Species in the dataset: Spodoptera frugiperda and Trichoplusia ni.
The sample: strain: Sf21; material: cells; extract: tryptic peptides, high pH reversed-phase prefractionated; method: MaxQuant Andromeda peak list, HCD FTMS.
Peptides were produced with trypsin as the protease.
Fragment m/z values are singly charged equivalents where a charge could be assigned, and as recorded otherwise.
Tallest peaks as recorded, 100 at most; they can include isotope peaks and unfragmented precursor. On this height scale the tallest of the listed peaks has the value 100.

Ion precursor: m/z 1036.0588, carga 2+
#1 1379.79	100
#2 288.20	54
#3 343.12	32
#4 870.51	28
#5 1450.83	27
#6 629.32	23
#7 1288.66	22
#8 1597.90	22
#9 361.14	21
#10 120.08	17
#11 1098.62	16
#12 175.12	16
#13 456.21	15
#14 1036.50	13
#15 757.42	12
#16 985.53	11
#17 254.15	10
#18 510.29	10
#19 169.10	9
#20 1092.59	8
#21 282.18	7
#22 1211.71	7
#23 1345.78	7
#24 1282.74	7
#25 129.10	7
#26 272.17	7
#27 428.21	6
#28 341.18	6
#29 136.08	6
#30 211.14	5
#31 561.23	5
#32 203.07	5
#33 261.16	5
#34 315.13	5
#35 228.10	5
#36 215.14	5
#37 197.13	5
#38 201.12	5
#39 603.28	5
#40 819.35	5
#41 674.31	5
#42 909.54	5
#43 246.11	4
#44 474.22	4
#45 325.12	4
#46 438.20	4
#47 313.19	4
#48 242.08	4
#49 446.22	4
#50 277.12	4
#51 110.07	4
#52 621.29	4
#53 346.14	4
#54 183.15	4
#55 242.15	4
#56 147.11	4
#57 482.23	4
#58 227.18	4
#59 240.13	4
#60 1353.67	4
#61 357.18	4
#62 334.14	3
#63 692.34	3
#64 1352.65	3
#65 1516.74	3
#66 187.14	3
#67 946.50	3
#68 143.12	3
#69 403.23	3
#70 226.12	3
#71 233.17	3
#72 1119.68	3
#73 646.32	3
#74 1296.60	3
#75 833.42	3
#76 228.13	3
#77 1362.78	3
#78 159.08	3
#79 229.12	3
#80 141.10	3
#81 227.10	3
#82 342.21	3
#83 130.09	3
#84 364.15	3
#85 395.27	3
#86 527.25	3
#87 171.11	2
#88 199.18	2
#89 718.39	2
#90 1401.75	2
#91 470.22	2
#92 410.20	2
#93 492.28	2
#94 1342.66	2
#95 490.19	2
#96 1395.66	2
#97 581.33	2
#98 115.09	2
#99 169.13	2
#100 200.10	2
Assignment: DSGTIFAPAILDIKPEDLR 99%
Modified residues: none | Molecular formula: C93H151N23O30 | Calculated monoisotopic mass: 2070.0997 Da | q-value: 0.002 | Specificity: one end was not made by the enzyme | Order taken from the database: D1-S2, G3-T4, P15-E16
Peak identities: y12 (1379.79), y2 (288.20), b4-18 (343.12), y7 (870.51), y13 (1450.83), y5 (629.32), y14 (1597.90), b4 (361.14), immonium F (120.08), y9 (1098.62), y1 (175.12), b5-18 (456.21), y6 (757.42), y8 (985.53), int(PAILD) (510.29), int(AP) (169.10), int(PAI) (282.18), y10 (1211.71), y11 (1282.74), b2 (203.07), int(IF) (261.16), int(SGT-18) (228.10), int(TI) (215.14), int(TI-18) (197.13), int(LD-28) (201.12), b6-18 (603.28), b7-18 (674.31), int(SGT) (246.11), b5 (474.22), b3-18 (242.08), a5 (446.22), b6 (621.29), int(IL) (227.18), int(APA) (240.13), int(TI-28) (187.14), y3 (403.23), int(IF-28) (233.17), y12-17 (1362.78), int(GT) (159.08), int(LD) (229.12), int(AP-28) (141.10), int(PE) (227.10), int(PAIL) (395.27), int(IL-28) (199.18)